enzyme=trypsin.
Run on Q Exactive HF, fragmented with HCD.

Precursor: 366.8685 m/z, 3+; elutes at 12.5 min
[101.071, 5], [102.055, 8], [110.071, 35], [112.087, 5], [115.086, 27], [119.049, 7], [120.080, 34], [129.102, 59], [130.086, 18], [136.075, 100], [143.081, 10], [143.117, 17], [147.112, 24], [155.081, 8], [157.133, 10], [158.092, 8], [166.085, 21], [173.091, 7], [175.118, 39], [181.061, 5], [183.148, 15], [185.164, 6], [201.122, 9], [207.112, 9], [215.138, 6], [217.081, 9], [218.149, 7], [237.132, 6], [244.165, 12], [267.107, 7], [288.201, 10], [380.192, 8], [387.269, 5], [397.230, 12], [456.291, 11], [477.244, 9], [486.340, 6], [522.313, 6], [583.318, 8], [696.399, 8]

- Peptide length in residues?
  Residues: 10.

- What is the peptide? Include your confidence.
  1. AAYPLEHVAK: 99%

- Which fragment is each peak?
  immonium E at 102.055 | immonium H at 110.071 | a2 at 115.086 | y1-H2O at 129.102 | y1-NH3 at 130.086 | immonium Y at 136.075 | b2 at 143.081 | y1 at 147.112 | y2-NH3 at 201.122 | y2 at 218.149 | internal-HV at 237.132 | internal-EH at 267.107 | internal-LEH at 380.192 | y7^2+ at 397.230 | internal-PLEH at 477.244 | y5 at 583.318 | y6 at 696.399

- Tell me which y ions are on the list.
  y1, y2, y5, y6 and y7.